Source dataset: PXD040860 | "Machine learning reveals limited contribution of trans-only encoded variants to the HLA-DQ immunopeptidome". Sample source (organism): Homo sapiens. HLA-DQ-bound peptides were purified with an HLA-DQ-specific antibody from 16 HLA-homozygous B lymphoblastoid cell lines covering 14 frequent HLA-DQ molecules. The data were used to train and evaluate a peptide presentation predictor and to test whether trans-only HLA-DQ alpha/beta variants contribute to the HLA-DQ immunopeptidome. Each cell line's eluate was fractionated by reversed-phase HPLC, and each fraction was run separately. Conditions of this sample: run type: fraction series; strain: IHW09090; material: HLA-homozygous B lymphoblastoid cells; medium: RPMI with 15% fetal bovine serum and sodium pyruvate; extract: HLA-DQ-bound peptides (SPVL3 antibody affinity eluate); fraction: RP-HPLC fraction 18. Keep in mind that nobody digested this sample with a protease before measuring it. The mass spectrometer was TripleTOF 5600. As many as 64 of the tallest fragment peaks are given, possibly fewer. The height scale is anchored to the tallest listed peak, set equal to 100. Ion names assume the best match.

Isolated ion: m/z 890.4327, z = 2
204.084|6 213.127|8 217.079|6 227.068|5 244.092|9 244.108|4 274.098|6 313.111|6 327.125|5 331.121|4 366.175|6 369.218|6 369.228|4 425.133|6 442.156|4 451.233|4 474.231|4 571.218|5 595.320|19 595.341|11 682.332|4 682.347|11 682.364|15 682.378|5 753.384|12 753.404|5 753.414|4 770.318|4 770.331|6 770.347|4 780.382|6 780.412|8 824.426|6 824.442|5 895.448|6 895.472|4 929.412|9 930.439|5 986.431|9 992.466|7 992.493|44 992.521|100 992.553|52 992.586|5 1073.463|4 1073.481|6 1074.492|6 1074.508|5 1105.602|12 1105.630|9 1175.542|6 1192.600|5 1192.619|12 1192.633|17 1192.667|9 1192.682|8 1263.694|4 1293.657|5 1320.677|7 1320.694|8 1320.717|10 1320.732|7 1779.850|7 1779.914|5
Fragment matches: y2 +PP 213.127 | y3 +R 369.228 | y5 +PE 595.320 | y6 +S 682.347 | y7 +A 753.384 | y8 +A 824.426 | y9 +A 895.472 | y10 +P 992.521 | y11 +L 1105.602 | y12 +S 1192.633 | y13 +A 1263.694 | y14 +G 1320.694 | b2 +DQ 244.092 | b3 +S 331.121 | b2-NH3 227.068 | b3-H2O 313.111 | b4-H2O 442.156 | b8-H2O 770.331 | p 1779.850
Likeliest peptide: DQSEGASLPAAASPERPP
Match probability: 99%
Modified residues: none
Chemical formula: C74H118N22O29
Theoretical neutral mass: 1778.8435 Da
Precursor error: +4.1 ppm
Intensity explained: 40%
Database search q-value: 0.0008
Protein match: Transmembrane and coiled-coil domain-containing protein 4 (TMCO4, Q5TGY1)
Residues: 589-606
Protein's organism: Homo sapiens
Observed mass: 1778.851 Da
Residues the ladder does not order: D1-Q2, P14-E15